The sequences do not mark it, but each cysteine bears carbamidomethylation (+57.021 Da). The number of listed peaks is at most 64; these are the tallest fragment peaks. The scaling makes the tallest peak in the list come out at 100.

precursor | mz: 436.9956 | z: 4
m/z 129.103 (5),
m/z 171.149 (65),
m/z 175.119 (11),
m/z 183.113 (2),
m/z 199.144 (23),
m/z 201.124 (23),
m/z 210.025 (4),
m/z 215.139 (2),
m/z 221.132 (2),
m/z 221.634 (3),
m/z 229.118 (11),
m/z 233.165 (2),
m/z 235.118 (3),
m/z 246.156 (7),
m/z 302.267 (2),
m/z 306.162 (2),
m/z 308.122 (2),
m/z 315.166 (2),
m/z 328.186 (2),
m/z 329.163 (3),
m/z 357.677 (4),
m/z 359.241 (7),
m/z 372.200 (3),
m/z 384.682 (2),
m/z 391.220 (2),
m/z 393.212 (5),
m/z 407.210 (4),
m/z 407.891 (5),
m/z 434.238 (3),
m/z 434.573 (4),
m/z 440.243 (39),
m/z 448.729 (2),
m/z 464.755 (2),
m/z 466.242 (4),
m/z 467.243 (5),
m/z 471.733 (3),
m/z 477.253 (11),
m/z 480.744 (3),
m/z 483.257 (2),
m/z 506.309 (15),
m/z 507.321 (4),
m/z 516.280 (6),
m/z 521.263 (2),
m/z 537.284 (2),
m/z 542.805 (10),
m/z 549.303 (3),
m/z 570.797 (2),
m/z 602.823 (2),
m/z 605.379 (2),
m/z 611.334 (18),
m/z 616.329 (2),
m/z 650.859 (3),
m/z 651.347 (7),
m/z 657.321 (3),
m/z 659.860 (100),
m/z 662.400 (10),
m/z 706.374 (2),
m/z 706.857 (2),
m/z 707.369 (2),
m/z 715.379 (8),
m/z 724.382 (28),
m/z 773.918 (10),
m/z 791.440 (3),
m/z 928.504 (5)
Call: VVVEPHRHEGVFIAR
Conf.: 0.99
Alternative assignments: none close
Mods: none
Chemical formula: C79H125N25O20
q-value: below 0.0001
From protein: rRNA 2'-O-methyltransferase fibrillarin (Esi_0055_0035, D7G473)
Location: 7-21
Neutral mass: 1743.953 Da
Peak identities:
m/z 129.103 (5) <n/a>,
m/z 171.149 (65) <a2>,
m/z 175.119 (11) <y1>,
m/z 183.113 (2) <n/a>,
m/z 199.144 (23) <b2>,
m/z 201.124 (23) <internal-VE-CO>,
m/z 210.025 (4) <n/a>,
m/z 215.139 (2) <n/a>,
m/z 221.132 (2) <n/a>,
m/z 221.634 (3) <n/a>,
m/z 229.118 (11) <internal-VE>,
m/z 233.165 (2) <n/a>,
m/z 235.118 (3) <internal-PH>,
m/z 246.156 (7) <y2>,
m/z 302.267 (2) <n/a>,
m/z 306.162 (2) <n/a>,
m/z 308.122 (2) <n/a>,
m/z 315.166 (2) <n/a>,
m/z 328.186 (2) <internal-VVE>,
m/z 329.163 (3) <n/a>,
m/z 357.677 (4) <n/a>,
m/z 359.241 (7) <y3>,
m/z 372.200 (3) <n/a>,
m/z 384.682 (2) <n/a>,
m/z 391.220 (2) <internal-PHR>,
m/z 393.212 (5) <n/a>,
m/z 407.210 (4) <n/a>,
m/z 407.891 (5) <y10³⁺>,
m/z 434.238 (3) <n/a>,
m/z 434.573 (4) <n/a>,
m/z 440.243 (39) <y11³⁺>,
m/z 448.729 (2) <n/a>,
m/z 464.755 (2) <y8²⁺>,
m/z 466.242 (4) <n/a>,
m/z 467.243 (5) <n/a>,
m/z 471.733 (3) <n/a>,
m/z 477.253 (11) <n/a>,
m/z 480.744 (3) <n/a>,
m/z 483.257 (2) <y12³⁺>,
m/z 506.309 (15) <y4>,
m/z 507.321 (4) <n/a>,
m/z 516.280 (6) <y13³⁺>,
m/z 521.263 (2) <n/a>,
m/z 537.284 (2) <n/a>,
m/z 542.805 (10) <y9²⁺>,
m/z 549.303 (3) <y14³⁺>,
m/z 570.797 (2) <b10²⁺>,
m/z 602.823 (2) <y10-NH3²⁺>,
m/z 605.379 (2) <y5>,
m/z 611.334 (18) <y10²⁺>,
m/z 616.329 (2) <n/a>,
m/z 650.859 (3) <y11-H2O²⁺>,
m/z 651.347 (7) <y11-NH3²⁺>,
m/z 657.321 (3) <internal-PHRHE>,
m/z 659.860 (100) <y11²⁺>,
m/z 662.400 (10) <y6>,
m/z 706.374 (2) <n/a>,
m/z 706.857 (2) <n/a>,
m/z 707.369 (2) <n/a>,
m/z 715.379 (8) <y12-H2O²⁺>,
m/z 724.382 (28) <y12²⁺>,
m/z 773.918 (10) <y13²⁺>,
m/z 791.440 (3) <y7>,
m/z 928.504 (5) <y8>

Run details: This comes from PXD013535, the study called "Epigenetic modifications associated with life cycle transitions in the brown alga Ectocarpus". The material is from Ectocarpus siliculosus. Recorded for this sample: strain: Ec32; material: histones from isolated nuclei; extract: acid-extracted histones, SDS-PAGE gel band, protease digest. Proteins were proteolysed with trypsin. Precursors were fragmented using HCD; instrument: Q Exactive HF-X.